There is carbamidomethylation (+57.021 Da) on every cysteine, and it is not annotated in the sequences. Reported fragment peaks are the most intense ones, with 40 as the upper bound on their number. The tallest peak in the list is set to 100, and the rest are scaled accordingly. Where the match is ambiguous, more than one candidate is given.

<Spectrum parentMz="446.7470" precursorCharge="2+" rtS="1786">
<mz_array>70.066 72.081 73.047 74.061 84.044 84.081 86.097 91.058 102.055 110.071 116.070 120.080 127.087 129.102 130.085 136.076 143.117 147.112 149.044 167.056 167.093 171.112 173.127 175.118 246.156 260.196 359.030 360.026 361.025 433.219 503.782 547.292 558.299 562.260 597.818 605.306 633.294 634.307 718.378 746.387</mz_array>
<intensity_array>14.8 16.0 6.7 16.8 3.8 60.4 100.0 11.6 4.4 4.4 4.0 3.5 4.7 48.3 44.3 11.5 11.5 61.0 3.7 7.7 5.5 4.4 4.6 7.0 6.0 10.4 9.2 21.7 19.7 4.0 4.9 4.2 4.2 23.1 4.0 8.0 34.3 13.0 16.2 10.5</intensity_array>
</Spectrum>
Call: REFEAIK
Chance of being right: 95%
Modifications: none
Formula: C40H65N11O12
Theoretical neutral mass: 891.4814 Da
Intensity explained: 66%
Bond coverage: 4 of 6
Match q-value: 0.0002
Source protein: Eukaryotic translation initiation factor 3 subunit A (RPG1, P38249)
Protein's organism: Saccharomyces cerevisiae
Precursor neutral mass: 891.479 Da
Residues the ladder does not order: R1-F3
Annotated peaks: 84.044 imm(E-H2O) | 84.081 imm(K-NH3) | 86.097 imm(L/I) | 102.055 imm(E) | 120.080 imm(F) | 129.102 y1-H2O | 130.085 y1-NH3 | 147.112 y1 | 260.196 y2 | 433.219 b3 | 562.260 b4 | 605.306 a5 | 633.294 b5 | 718.378 y6-H2O | 746.387 b6

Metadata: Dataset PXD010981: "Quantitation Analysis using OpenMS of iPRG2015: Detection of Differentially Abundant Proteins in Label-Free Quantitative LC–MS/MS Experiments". The sample is from Saccharomyces cerevisiae. Experimental condition: strain: S288c (ATCC 204508); material: tryptic digest of whole cells with spiked-in protein digests; spike-in mixture: sample 1. For digestion, trypsin was used. For these measurements the instrument was Q Exactive and fragmentation was done by HCD.